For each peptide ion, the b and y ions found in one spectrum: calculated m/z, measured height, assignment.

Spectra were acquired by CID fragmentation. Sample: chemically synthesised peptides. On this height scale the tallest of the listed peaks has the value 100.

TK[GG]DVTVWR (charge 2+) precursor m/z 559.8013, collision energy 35
[775.410,100.00] <y6+>
[361.198,29.00] <y2+>
[344.193,26.00] <b2+>
[660.383,24.00] <y5+>
[460.267,18.01] <y3+>
[509.277,17.00] <y7++>
[758.404,14.00] <b6+>
[459.220,12.00] <b3+>
[944.484,7.00] <b7+>
[659.336,6.00] <b5+>
[175.119,4.00] <y1+>
[281.161,2.00] <y4++>

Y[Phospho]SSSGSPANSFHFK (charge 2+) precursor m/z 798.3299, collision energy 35
[947.473,100.00] <y8+>
[779.383,31.01] <y6+>
[1091.527,21.00] <y10+>
[633.299,18.99] <y12++>
[665.341,18.01] <y5+>
[1034.505,14.00] <y9+>
[589.783,12.00] <y11++>
[1302.479,11.00] <b12+>
[578.309,10.00] <y4+>
[431.240,9.00] <y3+>
[1178.559,9.00] <y11+>
[649.187,8.00] <b6+>
[331.069,7.00] <b2+>
[850.421,7.00] <y7+>
[1449.547,7.00] <b13+>
[651.743,6.00] <b12++>
[931.319,6.00] <b9+>
[418.101,5.00] <b3+>
[517.756,5.00] <y9++>
[676.815,5.00] <y13++>
[725.277,5.00] <b13++>
[294.181,4.00] <y2+>
[474.240,4.00] <y8++>
[505.133,4.00] <b4+>
[546.267,3.00] <y10++>
[746.239,3.00] <b7+>
[1018.351,3.00] <b10+>
[1265.591,3.00] <y12+>
[425.714,2.00] <y7++>
[562.154,2.00] <b5+>
[817.276,2.00] <b8+>
[1165.420,2.00] <b11+>
[1352.623,2.00] <y13+>